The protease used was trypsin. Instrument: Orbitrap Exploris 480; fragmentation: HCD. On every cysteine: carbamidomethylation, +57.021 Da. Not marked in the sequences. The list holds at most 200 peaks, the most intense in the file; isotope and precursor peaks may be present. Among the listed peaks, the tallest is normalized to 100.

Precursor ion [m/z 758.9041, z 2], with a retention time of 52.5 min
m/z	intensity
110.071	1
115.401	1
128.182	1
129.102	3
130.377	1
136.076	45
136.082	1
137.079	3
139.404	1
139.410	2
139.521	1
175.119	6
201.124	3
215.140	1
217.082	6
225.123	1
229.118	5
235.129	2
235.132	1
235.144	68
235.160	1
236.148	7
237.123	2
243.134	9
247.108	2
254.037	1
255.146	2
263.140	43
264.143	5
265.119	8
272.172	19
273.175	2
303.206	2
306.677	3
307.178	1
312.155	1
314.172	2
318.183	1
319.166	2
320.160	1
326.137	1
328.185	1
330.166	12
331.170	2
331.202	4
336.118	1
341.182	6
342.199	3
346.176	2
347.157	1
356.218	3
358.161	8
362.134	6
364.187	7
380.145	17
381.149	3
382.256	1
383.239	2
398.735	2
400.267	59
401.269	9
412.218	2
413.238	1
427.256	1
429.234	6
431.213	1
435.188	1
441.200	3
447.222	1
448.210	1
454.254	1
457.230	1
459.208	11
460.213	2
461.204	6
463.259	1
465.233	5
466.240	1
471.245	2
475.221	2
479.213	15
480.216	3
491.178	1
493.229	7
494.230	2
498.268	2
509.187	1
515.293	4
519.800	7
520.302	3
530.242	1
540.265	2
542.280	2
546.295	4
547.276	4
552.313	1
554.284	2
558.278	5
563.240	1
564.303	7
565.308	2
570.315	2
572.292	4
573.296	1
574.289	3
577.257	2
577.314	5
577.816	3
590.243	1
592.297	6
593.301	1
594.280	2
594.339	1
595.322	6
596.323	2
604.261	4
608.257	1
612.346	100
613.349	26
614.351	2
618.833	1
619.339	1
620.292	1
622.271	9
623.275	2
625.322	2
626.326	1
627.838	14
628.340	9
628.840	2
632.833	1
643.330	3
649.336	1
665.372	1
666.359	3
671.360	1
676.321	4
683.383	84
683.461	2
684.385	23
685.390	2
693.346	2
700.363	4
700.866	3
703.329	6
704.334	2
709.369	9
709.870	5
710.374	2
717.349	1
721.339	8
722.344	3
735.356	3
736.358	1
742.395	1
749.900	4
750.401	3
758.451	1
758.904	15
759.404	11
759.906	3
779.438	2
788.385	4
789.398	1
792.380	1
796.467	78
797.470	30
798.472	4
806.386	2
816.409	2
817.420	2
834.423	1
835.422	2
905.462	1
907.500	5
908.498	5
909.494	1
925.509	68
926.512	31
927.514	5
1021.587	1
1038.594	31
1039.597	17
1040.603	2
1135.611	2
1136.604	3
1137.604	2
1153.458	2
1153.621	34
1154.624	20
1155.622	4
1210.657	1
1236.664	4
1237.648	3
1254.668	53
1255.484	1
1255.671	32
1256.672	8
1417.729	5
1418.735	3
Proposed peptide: VYTDLELAPDKPR
Posterior probability: 99%
Competing matches: none
Modified residues: none
Chemical formula: C68H109N17O22
Precursor error: +0.2 ppm
Backbone bonds with an ion: 12 of 12
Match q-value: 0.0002
Observed mass: 1515.794 Da
Assignments: 136.08 -> Imm-Y, 137.08 -> Imm-Y+i, 175.12 -> y1, 201.12 -> internal DL-CO, 215.14 -> internal LE-CO, 217.08 -> internal TD, 225.12 -> internal LE-H2O, 229.12 -> internal DL, 235.14 -> a2, 236.15 -> a2+i, 237.12 -> internal YT-CO, 243.13 -> internal LE, 247.11 -> internal YT-H2O, 255.15 -> y2-NH3, 263.14 -> b2, 264.14 -> b2+i, 265.12 -> internal YT, 272.17 -> y2, 273.18 -> y2+i, 312.16 -> internal TDL-H2O, 314.17 -> internal ELA, 330.17 -> internal TDL, 331.17 -> internal TDL+i, 341.18 -> internal PDK, 342.20 -> y6²⁺, 346.18 -> b3-H2O, 356.22 -> internal LEL, 358.16 -> internal DLE, 362.13 -> internal YTD-H2O, 364.19 -> b3, 380.15 -> internal YTD, 381.15 -> internal YTD+i, 382.26 -> y3-H2O, 383.24 -> y3-NH3, 398.74 -> y7²⁺, 400.27 -> y3, 401.27 -> y3+i, 412.22 -> internal APDK, 427.26 -> internal LELA, 454.25 -> y8-H2O²⁺, 459.21 -> internal TDLE, 460.21 -> internal TDLE+i, 461.20 -> b4-H2O, 463.26 -> y8²⁺, 471.25 -> internal DLEL, 479.21 -> b4, 480.22 -> b4+i, 493.23 -> internal YTDL, 494.23 -> internal YTDL+i, 498.27 -> y4-NH3, 515.29 -> y4, 519.80 -> y9²⁺, 520.30 -> y9²⁺+i, 564.30 -> a5, 565.31 -> a5+i, 574.29 -> b5-H2O, 577.31 -> y10²⁺, 577.82 -> y10²⁺+i, 592.30 -> b5, 593.30 -> b5+i, 594.34 -> y5-H2O, 595.32 -> y5-NH3, 596.32 -> y5-NH3+i, 612.35 -> y5, 613.35 -> y5+i, 614.35 -> y5+2i, 618.83 -> y11-H2O²⁺, 619.34 -> y11-H2O²⁺+i, 627.84 -> y11²⁺, 628.34 -> y11²⁺+i, 628.84 -> y11²⁺+2i, 665.37 -> y6-H2O, 666.36 -> y6-NH3, 683.38 -> y6, 684.39 -> y6+i, 685.39 -> y6+2i, 693.35 -> a6, 700.36 -> y12-H2O²⁺, 700.87 -> y12-H2O²⁺+i, 703.33 -> b6-H2O, 704.33 -> b6-H2O+i, 709.37 -> y12²⁺, 709.87 -> y12²⁺+i, 710.37 -> y12²⁺+2i, 721.34 -> b6, 722.34 -> b6+i, 749.90 -> precursor-H2O²⁺, 750.40 -> precursor-H2O²⁺+i, 758.90 -> precursor²⁺, 759.40 -> precursor²⁺+i, 759.91 -> precursor²⁺+2i, 779.44 -> y7-NH3, 796.47 -> y7, 797.47 -> y7+i, 798.47 -> y7+2i, 816.41 -> b7-H2O, 834.42 -> b7, 905.46 -> b8, 907.50 -> y8-H2O, 908.50 -> y8-H2O+i, 909.49 -> y8-H2O+2i, 925.51 -> y8, 926.51 -> y8+i, 927.51 -> y8+2i, 1038.59 -> y9, 1039.60 -> y9+i, 1040.60 -> y9+2i, 1135.61 -> y10-H2O, 1136.60 -> y10-NH3, 1137.60 -> y10-NH3+i, 1153.62 -> y10, 1154.62 -> y10+i, 1155.62 -> y10+2i, 1236.66 -> y11-H2O, 1237.65 -> y11-NH3, 1254.67 -> y11, 1255.67 -> y11+i, 1256.67 -> y11+2i, 1417.73 -> y12, 1418.74 -> y12+i